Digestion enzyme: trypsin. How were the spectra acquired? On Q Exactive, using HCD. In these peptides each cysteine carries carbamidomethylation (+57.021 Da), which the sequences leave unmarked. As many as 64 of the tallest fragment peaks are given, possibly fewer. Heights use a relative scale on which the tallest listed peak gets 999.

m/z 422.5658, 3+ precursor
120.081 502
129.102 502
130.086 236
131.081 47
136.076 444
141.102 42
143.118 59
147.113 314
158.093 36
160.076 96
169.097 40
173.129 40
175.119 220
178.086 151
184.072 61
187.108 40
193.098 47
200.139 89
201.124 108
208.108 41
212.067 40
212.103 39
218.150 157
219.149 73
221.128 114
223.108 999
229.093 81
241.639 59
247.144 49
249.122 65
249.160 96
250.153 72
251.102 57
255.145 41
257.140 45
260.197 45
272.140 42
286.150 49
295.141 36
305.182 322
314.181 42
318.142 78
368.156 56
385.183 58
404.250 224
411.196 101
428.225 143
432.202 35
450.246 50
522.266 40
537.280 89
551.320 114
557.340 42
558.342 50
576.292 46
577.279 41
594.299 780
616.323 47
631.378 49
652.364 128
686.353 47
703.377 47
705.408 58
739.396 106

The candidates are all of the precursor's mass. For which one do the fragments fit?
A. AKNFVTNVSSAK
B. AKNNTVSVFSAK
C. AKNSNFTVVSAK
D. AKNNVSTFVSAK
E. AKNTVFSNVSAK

Answer: D, AKNNVSTFVSAK. b and y ions with a match: 5 for A, 7 for B, 6 for C, 10 for D and 6 for E.

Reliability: very high, 99%
Annotation: 147.113 y1; 218.150 y2; 305.182 y3; 404.250 y4; 551.320 y5; 652.364 y6; 739.396 y7; 200.139 b2; 314.181 b3; 428.225 b4; 129.102 y1-H2O; 130.086 y1-NH3; 201.124 y2-NH3; 411.196 b4-NH3; 255.145 b5-H2O++; 120.081 Imm-F